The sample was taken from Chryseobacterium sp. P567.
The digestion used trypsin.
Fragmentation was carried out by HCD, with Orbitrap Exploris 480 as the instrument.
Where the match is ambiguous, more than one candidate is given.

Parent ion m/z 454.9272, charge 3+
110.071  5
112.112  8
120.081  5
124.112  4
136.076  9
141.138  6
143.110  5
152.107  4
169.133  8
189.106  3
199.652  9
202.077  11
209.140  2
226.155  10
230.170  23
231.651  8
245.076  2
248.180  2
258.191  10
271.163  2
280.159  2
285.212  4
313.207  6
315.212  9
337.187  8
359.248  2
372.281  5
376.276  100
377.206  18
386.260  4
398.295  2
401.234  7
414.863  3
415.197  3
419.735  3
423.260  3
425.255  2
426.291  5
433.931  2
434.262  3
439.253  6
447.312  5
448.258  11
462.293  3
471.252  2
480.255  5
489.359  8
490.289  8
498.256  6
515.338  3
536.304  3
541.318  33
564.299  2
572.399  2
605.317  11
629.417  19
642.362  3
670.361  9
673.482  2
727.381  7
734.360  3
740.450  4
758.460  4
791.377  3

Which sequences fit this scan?
[TMT6plex]-M[Oxidation]IDEGT[Dehydrated]IK[TMT6plex], probable, 90%

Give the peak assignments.
376.28 [y1]; 489.36 [y2]; 572.40 [y3]; 629.42 [y4]; 315.21 [y4++]; 758.46 [y5]; 377.21 [b1]; 490.29 [b2]; 605.32 [b3]; 734.36 [b4]; 791.38 [b5]; 359.25 [y1-NH3]; 740.45 [y5-H2O]; 426.29 [b2-CH4SO]; 541.32 [b3-CH4SO]; 670.36 [b4-CH4SO]; 727.38 [b5-CH4SO]; 462.29 [a2]; 230.17 [whole tag]

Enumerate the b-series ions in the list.
b1, b2, b3, b4 and b5.

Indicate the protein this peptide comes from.
Gliding motility lipoprotein GldJ (gldJ, A0AAD0YV76, Chryseobacterium indologenes), residues 391 to 398.